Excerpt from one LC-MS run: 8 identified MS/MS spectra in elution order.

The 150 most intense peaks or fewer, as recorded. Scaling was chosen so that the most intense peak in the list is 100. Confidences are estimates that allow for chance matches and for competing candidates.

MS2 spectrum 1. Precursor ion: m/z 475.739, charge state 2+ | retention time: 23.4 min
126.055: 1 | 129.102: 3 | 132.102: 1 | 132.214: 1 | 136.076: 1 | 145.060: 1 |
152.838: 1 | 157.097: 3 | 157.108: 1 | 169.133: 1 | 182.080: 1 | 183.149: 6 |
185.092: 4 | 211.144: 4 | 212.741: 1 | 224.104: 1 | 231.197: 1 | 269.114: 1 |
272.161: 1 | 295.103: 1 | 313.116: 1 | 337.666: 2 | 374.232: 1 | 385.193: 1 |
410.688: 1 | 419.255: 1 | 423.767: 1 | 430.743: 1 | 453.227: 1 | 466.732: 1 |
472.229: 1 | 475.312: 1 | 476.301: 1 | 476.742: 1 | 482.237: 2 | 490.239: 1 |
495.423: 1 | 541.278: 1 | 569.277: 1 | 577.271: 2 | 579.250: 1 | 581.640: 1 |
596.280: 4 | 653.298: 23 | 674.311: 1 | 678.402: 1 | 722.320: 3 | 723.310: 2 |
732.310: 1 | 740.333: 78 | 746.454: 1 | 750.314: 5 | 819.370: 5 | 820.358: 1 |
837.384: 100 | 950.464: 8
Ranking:
#1 LPSGNGRSY 99%
PTMs: none
Species: Homo sapiens
Matched peaks: 837.384 (y8), 740.333 (y7), 653.298 (y6), 950.464 (p), 183.149 (a2), 819.370 (y8-H2O), 185.092 (PS internal), 596.280 (y5), 211.144 (b2), 157.097 (PS-CO internal), 722.320 (y7-H2O), 482.237 (y4), 723.310 (y7-NH3), 410.688 (y8-NH3++), 136.076 (Imm-Y), 820.358 (y8-NH3), 182.080 (y1), 269.114 (y2), 466.732 (p-H2O++), 569.277 (PSGNGR internal), 579.250 (y5-NH3), 385.193 (GNGR internal), 145.060 (SG internal)

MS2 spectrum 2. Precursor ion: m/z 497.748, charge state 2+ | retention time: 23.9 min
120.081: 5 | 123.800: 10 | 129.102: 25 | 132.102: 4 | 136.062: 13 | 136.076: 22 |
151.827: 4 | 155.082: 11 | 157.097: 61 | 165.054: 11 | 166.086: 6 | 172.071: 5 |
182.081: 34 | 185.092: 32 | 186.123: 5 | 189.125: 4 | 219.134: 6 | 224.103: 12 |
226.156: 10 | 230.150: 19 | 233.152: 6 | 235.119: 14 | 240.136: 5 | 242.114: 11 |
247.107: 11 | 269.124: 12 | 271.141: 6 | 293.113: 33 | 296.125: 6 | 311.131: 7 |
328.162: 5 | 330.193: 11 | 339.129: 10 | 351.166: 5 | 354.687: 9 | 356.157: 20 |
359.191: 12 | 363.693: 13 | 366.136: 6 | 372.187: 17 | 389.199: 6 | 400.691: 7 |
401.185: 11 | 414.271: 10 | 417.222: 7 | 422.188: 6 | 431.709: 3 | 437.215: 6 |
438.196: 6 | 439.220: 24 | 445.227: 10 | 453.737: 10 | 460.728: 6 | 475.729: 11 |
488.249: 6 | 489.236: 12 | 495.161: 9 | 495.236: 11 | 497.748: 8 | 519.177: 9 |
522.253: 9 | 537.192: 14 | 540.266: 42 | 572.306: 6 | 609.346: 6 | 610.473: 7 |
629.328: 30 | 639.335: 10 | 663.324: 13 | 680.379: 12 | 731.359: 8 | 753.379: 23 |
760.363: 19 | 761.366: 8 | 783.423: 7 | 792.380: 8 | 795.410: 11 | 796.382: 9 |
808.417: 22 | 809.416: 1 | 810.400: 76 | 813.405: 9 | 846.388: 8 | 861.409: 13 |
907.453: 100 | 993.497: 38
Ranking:
#1 SPGNVTKEY 99%
PTMs: none
Species: Homo sapiens
Matched peaks: 907.453 (y8), 810.400 (y7), 157.097 (a2), 540.266 (y4), 182.081 (y1), 293.113 (y2-H2O), 185.092 (b2), 439.220 (y3), 753.379 (y6), 136.076 (Imm-Y), 356.157 (b4), 230.150 (TK internal), 372.187 (GNVT internal), 489.236 (p-NH3++), 359.191 (TKE internal), 224.103 (b3-H2O), 269.124 (PGN internal), 242.114 (b3), 155.082 (PG internal), 339.129 (b4-NH3), 639.335 (y5), 445.227 (y8-H2O++), 813.405 (b8), 796.382 (b8-NH3), 522.253 (y4-H2O), 497.748 (p++), 437.215 (b5-H2O), 422.188 (y3-NH3), 271.141 (GNV internal), 438.196 (b5-NH3), 172.071 (GN internal), 328.162 (a4)

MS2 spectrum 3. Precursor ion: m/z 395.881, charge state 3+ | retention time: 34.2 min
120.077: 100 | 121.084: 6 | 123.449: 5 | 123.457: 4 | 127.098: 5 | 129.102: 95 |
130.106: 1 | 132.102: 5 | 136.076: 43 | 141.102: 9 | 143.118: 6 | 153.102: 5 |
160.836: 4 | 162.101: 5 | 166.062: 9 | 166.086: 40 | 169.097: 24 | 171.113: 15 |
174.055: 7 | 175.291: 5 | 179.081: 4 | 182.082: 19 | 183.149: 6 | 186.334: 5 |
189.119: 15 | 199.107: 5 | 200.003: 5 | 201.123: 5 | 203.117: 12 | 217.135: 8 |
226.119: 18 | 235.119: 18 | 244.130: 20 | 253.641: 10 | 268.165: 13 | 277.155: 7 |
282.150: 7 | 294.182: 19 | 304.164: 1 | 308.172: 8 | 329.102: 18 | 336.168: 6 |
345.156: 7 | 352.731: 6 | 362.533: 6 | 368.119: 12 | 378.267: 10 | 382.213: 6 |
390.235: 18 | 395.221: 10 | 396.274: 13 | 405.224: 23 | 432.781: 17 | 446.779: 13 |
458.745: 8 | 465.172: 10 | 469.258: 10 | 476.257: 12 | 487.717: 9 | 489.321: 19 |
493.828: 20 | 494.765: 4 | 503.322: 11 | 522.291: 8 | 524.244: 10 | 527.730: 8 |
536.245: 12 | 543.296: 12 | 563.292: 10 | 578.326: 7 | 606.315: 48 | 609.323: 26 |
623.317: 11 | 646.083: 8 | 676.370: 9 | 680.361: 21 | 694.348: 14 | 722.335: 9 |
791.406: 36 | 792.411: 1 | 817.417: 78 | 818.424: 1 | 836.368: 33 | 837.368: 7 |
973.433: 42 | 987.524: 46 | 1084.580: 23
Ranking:
#1 TPAVHASLDKF 99%
PTMs: none
Matched peaks: 817.417 (y7), 987.524 (y9), 166.086 (y1), 609.323 (y5), 1084.580 (y10), 405.224 (PAVH internal), 680.361 (y6), 294.182 (y2), 171.113 (a2), 268.165 (PAV internal), 563.292 (PAVHAS internal), 253.641 (b5++), 458.745 (y8++), 522.291 (y4), 308.172 (AVH internal), 277.155 (y2-NH3), 199.107 (b2), 818.424 (y7 isotope)

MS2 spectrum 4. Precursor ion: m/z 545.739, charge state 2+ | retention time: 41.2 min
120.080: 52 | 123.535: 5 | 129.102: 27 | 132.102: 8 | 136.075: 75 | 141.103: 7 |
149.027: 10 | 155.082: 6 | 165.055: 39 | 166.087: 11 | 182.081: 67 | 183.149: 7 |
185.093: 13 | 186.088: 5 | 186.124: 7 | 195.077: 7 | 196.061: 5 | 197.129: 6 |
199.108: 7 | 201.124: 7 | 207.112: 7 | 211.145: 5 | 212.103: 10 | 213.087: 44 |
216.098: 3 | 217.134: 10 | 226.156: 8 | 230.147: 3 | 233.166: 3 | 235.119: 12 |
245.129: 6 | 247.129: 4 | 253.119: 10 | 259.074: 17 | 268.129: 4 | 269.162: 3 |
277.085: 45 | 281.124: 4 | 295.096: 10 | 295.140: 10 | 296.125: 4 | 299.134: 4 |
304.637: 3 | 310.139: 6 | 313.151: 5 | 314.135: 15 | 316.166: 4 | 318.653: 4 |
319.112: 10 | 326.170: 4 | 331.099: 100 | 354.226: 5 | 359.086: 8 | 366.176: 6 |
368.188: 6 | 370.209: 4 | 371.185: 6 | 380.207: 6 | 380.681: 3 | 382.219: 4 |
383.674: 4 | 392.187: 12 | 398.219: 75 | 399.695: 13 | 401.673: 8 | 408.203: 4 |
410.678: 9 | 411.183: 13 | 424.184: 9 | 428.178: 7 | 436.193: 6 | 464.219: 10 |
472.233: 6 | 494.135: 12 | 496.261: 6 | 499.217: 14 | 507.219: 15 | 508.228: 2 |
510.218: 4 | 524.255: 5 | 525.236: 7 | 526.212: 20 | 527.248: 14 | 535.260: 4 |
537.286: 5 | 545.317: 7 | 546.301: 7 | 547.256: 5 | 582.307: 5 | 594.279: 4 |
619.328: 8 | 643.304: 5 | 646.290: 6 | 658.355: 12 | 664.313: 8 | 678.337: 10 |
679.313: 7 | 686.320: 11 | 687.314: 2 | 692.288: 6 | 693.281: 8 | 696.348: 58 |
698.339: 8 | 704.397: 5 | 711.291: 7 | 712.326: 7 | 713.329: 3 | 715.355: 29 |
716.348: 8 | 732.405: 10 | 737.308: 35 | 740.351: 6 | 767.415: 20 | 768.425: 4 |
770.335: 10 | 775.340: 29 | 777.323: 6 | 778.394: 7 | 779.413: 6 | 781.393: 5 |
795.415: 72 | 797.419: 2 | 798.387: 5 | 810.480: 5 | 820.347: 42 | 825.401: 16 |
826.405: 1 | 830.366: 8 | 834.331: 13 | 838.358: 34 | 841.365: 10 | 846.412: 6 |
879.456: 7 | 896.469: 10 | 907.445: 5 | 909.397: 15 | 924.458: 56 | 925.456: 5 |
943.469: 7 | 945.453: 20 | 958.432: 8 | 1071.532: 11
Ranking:
#1 DPTPDPNTAY 99%
PTMs: none
Species: Homo sapiens
Matched peaks: 136.075 (Imm-Y), 182.081 (y1), 213.087 (b2), 820.347 (b8-H2O), 737.308 (b7), 838.358 (b8), 526.212 (b5), 909.397 (b9), 314.135 (b3), 411.183 (b4), 185.093 (a2), 295.140 (PNT-H2O internal), 253.119 (y2), 424.184 (PDPN internal), 428.178 (DPNT internal), 195.077 (b2-H2O), 310.139 (PDP internal), 313.151 (PNT internal), 296.125 (b3-H2O)

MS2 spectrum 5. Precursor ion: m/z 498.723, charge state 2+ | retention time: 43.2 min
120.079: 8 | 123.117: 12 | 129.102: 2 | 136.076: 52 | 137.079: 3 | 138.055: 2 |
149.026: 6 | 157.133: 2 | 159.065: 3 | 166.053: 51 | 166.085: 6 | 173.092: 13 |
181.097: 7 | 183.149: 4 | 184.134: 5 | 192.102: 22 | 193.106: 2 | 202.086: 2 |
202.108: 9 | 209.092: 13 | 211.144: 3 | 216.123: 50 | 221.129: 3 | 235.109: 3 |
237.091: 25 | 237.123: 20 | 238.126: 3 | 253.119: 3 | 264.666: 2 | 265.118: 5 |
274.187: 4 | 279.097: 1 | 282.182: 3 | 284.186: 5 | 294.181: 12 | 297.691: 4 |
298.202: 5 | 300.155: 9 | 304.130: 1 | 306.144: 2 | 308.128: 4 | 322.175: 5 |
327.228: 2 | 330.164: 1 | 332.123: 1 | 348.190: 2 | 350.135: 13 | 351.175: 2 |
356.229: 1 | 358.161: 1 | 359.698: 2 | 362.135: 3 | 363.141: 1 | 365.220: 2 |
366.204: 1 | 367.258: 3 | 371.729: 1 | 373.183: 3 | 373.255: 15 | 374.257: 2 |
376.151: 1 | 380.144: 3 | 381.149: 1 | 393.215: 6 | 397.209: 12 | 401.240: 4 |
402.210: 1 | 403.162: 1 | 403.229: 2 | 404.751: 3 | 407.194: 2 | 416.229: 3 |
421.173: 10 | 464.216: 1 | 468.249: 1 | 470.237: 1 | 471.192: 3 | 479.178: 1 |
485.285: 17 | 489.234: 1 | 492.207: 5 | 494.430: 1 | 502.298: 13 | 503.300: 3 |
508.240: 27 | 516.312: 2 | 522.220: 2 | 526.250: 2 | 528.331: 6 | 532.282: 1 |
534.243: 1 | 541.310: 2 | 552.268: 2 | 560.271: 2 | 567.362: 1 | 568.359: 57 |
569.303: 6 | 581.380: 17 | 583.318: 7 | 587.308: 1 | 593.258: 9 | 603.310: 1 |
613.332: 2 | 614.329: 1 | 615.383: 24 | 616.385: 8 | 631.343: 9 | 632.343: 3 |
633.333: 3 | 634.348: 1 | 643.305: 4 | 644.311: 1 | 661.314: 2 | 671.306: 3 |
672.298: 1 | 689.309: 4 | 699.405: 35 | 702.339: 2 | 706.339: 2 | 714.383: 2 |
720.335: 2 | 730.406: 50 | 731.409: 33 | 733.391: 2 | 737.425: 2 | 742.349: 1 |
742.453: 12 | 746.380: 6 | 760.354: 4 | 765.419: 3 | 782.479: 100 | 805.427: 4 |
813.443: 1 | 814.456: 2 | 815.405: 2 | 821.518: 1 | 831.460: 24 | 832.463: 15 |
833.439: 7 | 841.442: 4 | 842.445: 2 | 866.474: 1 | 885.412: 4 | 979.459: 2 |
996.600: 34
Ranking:
#1 EPIADYAAM(ox) 99%
PTMs: oxidation on M9
Species: Homo sapiens
Matched peaks: 136.076 (Imm-Y), 166.053 (y1), 508.240 (b5-H2O), 237.091 (y2), 209.092 (b2-H2O), 173.092 (y2-CH4SO), 593.258 (y6-CH4SO), 393.215 (b4-H2O), 322.175 (b3-H2O), 689.309 (b6), 760.354 (b7), 308.128 (y3), 137.079 (Imm-Y isotope), 671.306 (b6-H2O), 471.192 (y4), 522.220 (y5-CH4SO), 526.250 (b5), 407.194 (y4-CH4SO), 706.339 (y7-CH4SO)

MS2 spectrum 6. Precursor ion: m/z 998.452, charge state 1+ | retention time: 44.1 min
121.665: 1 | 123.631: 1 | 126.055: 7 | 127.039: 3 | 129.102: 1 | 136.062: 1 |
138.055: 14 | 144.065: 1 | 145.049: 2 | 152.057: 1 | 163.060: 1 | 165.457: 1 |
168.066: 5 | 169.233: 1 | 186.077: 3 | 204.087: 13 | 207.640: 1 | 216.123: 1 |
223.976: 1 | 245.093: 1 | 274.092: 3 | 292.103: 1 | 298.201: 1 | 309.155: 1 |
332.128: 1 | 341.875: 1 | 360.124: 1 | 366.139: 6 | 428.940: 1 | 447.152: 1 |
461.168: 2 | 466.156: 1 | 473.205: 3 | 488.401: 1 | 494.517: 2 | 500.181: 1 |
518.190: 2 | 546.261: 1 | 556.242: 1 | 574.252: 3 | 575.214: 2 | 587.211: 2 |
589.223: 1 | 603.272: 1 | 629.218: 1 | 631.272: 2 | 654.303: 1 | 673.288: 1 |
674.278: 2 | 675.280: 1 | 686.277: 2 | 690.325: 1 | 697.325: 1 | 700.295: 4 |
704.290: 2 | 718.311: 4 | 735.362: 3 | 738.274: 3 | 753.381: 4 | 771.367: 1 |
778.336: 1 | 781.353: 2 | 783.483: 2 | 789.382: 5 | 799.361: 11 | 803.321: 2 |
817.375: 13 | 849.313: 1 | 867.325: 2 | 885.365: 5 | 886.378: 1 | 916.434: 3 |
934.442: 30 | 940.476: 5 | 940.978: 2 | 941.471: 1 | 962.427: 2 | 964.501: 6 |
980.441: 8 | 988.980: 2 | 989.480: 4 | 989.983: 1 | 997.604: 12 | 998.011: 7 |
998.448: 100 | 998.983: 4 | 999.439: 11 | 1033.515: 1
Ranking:
#1 LPDM(ox)TGSVY 99%
PTMs: oxidation on M4
Species: Homo sapiens
Matched peaks: 998.448 (p), 817.375 (b8), 799.361 (b8-H2O), 980.441 (p-H2O), 885.365 (y8), 789.382 (a8), 700.295 (b7-H2O), 753.381 (b8-CH4SO), 718.311 (b7), 473.205 (b4), 574.252 (b5), 518.190 (PDM(ox)TG internal), 631.272 (b6), 461.168 (PDM(ox)T internal), 360.124 (PDM(ox) internal), 556.242 (b5-H2O), 673.288 (y6), 546.261 (a5)

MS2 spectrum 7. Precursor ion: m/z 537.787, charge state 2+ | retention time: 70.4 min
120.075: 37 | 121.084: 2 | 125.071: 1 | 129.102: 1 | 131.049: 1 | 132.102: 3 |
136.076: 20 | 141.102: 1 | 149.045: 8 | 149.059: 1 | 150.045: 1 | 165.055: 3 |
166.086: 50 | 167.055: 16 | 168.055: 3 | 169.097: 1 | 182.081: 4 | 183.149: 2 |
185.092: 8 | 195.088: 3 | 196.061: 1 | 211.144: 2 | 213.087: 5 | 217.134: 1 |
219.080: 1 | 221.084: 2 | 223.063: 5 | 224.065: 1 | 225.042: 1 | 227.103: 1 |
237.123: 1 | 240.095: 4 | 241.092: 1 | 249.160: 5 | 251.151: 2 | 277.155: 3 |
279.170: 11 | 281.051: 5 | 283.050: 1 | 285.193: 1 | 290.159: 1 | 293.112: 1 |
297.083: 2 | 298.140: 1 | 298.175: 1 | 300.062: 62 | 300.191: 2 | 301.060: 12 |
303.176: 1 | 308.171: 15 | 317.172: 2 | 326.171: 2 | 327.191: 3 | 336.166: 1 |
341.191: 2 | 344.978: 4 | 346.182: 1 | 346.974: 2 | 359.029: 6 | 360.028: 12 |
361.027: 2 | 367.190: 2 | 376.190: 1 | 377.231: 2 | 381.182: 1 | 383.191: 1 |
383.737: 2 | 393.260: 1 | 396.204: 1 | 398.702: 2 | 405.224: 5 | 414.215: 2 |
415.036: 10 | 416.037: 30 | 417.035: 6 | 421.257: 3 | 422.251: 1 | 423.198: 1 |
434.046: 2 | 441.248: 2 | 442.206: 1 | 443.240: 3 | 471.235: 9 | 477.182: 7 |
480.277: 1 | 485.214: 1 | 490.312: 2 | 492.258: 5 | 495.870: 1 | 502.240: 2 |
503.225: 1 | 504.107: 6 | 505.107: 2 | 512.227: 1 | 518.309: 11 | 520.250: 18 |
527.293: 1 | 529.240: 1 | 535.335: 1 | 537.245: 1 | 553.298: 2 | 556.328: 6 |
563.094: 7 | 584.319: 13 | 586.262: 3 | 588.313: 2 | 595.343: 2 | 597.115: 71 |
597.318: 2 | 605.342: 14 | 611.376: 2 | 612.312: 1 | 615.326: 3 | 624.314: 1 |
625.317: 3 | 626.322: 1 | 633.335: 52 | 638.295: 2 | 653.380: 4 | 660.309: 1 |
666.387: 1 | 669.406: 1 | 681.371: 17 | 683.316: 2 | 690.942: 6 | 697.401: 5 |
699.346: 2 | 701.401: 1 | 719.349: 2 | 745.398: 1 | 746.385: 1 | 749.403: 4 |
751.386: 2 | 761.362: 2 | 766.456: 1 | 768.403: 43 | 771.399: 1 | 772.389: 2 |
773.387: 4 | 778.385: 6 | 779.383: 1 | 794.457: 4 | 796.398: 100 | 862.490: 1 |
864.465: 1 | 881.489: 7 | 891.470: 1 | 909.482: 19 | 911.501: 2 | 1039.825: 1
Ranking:
#1 DPIGHLYIF 99%
PTMs: none
Species: Homo sapiens
Matched peaks: 796.398 (b7), 633.335 (b6), 166.086 (y1), 768.403 (a7), 136.076 (Imm-Y), 909.482 (b8), 520.250 (b5), 681.371 (PIGHLY internal), 308.171 (IGH internal), 605.342 (a6), 279.170 (y2), 518.309 (PIGHL internal), 471.235 (GHLY internal), 185.092 (a2), 881.489 (a8), 778.385 (b7-H2O), 405.224 (PIGH internal), 492.258 (a5), 213.087 (b2), 749.403 (y6), 421.257 (IGHL internal), 615.326 (b6-H2O), 502.240 (b5-H2O), 317.172 (b6++), 398.702 (b7++), 326.171 (b3), 414.215 (HLY internal), 383.191 (b4), 298.175 (a3), 891.470 (b8-H2O), 779.383 (b7-H2O isotope), 527.293 (HLYI internal)

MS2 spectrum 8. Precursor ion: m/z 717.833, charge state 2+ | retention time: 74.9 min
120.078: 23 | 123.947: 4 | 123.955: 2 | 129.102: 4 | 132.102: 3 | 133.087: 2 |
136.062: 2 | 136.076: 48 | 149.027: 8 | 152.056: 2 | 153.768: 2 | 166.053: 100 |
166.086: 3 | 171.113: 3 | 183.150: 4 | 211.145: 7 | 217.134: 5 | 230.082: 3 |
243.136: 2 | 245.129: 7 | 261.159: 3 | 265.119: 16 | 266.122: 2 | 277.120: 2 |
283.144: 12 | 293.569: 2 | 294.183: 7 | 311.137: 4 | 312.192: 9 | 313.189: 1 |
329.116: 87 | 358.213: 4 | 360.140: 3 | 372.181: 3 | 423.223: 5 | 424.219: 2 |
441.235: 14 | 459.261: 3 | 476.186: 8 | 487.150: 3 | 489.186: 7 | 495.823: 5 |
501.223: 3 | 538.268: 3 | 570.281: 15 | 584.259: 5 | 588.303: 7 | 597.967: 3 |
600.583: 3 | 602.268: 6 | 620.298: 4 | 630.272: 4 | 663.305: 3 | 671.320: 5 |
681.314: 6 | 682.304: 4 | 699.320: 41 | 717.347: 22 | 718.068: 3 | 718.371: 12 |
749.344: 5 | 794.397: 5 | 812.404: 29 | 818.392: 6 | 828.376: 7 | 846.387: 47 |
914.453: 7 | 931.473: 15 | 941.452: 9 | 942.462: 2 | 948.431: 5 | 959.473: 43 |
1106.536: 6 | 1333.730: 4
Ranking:
#1 FPLTEEEIFYM(ox) 99%
PTMs: oxidation on M11
Species: Homo sapiens
Matched peaks: 166.053 (y1), 329.116 (y2), 136.076 (Imm-Y), 846.387 (b7), 959.473 (b8), 699.320 (PLTEEE internal), 265.119 (y2-CH4SO), 931.473 (a8), 570.281 (PLTEE internal), 441.235 (PLTE internal), 283.144 (FY-CO internal), 312.192 (PLT internal), 476.186 (y3), 489.186 (TEEE internal), 294.183 (PLT-H2O internal), 588.303 (b5), 211.145 (PL internal), 828.376 (b7-H2O), 245.129 (b2), 1106.536 (b9), 818.392 (a7), 217.134 (a2), 311.137 (FY internal), 183.150 (PL-CO internal), 358.213 (b3), 261.159 (IF internal), 501.223 (EEEI internal), 459.261 (b4), 360.140 (TEE internal), 243.136 (EI internal), 266.122 (y2-CH4SO isotope)

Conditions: Organism of origin: Homo sapiens. The sample: strain: C1R.B*35:01; material: B-lymphoblastoid cells; genotype: transfected with HLA-B*35:01; treatment: uninfected; extract: HLA class I peptides immunopurified with W6/32 antibody; fraction: pool 7. No digest: the peptides were measured without adding a protease. MS used: Q Exactive.